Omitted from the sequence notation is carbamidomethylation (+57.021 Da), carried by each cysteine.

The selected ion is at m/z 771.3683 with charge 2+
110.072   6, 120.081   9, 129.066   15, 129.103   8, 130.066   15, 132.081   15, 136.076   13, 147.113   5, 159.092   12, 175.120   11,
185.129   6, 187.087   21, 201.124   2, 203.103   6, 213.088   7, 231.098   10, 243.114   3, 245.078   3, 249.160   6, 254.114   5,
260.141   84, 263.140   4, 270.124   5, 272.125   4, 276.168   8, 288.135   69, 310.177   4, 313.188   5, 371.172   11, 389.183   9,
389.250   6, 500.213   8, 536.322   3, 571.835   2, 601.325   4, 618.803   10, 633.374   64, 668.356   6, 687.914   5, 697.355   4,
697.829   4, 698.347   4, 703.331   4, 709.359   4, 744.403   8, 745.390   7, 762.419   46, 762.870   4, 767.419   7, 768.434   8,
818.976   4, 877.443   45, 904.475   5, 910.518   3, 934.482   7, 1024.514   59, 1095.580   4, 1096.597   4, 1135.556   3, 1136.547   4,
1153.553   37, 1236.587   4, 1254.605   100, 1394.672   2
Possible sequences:
#1 TWTEFDEPFLTR, probability 99%
Modified residues: none
Elemental formula: C72H100N16O22
Calculated monoisotopic mass: 1540.7198 Da
Mass error: +1.5 ppm
Cleavages seen: 10 of 11
What each peak is:
| m/z | ion |
|---|---|
| 1254.605 | y10+ |
| 260.141 | a2+ |
| 288.135 | b2+ |
| 633.374 | y5+ |
| 1024.514 | y8+ |
| 762.419 | y6+ |
| 877.443 | y7+ |
| 1153.553 | y9+ |
| 159.092 | Imm-W |
| 175.120 | y1+ |
| 371.172 | b3-H2O+ |
| 231.098 | TE internal |
| 618.803 | y10-H2O++ |
| 389.183 | b3+ |
| 120.081 | Imm-F |
| 276.168 | y2+ |
| 744.403 | y6-H2O+ |
| 500.213 | b4-H2O+ |
| 745.390 | y6-NH3+ |
| 213.088 | TE-H2O internal |
| 389.250 | y3+ |
| 203.103 | TE-CO internal |
| 270.124 | b2-H2O+ |
| 1236.587 | y10-H2O+ |
| 536.322 | y4+ |
| 245.078 | DE internal |
| 1135.556 | y9-H2O+ |

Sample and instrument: Sample origin: Homo sapiens. Fragmentation | HCD.